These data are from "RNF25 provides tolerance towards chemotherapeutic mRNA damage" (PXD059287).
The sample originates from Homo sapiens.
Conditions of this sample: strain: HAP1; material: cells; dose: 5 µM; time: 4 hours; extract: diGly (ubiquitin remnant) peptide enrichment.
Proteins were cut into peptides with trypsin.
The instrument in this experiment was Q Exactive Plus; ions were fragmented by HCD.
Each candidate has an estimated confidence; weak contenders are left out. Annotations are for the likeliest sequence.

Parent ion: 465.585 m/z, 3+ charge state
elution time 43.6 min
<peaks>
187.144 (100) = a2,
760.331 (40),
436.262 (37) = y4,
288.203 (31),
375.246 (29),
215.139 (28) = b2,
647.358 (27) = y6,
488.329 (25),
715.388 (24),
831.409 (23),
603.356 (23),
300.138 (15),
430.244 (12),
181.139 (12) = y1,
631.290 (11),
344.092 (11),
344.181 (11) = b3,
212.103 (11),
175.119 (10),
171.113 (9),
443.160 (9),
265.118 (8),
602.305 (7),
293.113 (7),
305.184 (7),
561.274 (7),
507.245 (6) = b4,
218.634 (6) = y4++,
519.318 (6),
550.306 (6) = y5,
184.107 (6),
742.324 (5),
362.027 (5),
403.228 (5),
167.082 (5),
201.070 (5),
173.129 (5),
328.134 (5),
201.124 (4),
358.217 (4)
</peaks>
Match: TIEYLQPNPASR(+6) - high
Modified residues: a heavy SILAC label on R12
Formula: C55[13C]6H97N17O20
Calculated monoisotopic mass: 1393.7297 Da
Share of listed intensity explained: 38%
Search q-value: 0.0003
Neutral mass: 1393.733 Da
Order not fixed by the main ion series: T1-I2, L5-Q6, P9-S11